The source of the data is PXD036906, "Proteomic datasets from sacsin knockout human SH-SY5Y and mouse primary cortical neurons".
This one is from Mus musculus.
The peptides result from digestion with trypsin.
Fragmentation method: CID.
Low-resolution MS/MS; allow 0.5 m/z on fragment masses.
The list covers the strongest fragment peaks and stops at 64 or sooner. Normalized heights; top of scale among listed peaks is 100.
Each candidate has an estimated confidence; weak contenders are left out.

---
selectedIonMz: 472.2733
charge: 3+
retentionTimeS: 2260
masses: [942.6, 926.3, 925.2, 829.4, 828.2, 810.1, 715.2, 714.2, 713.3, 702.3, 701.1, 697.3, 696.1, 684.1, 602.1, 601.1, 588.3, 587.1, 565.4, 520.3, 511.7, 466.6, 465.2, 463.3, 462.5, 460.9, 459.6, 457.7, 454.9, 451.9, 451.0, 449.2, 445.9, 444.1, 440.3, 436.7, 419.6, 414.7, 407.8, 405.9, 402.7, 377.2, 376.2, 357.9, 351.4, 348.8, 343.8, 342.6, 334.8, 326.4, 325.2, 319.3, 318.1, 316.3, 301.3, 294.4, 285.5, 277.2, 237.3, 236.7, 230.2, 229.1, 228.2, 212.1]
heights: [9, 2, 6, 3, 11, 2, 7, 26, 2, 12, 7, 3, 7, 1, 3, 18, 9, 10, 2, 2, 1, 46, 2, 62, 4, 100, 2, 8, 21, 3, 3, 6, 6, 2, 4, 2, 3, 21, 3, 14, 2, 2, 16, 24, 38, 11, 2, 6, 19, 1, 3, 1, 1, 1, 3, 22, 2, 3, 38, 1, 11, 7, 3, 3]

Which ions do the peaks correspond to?
y1 +K[TMT6plex] = 376.2, y2(2+) +P = 237.3, y3 +N = 587.1, y3(2+) = 294.4, y4 +N = 701.1, y4(2+) = 351.4, y5(2+) +I = 407.8, b3 +[TMT6plex]-QNE = 601.1, b4 +I = 714.2, b5 +N = 828.2, b5(2+) = 414.7, b4-18(2+) = 348.8, a2 = 444.1, b1 or b4(2+) = 357.9, y1 isotope = 377.2, b3 isotope = 602.1, b4 isotope = 715.2, b5 isotope = 829.4

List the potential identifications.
{"[TMT6plex]-QNEINNPK[TMT6plex]": "near certain, 99%"}

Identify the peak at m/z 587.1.
That's y3 at m/z 587.1, in other words the last 3 residues (NPK), charge 1+.

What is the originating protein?
Splicing factor 3A subunit 1 (Sf3a1, Q8K4Z5), residues 73 to 80.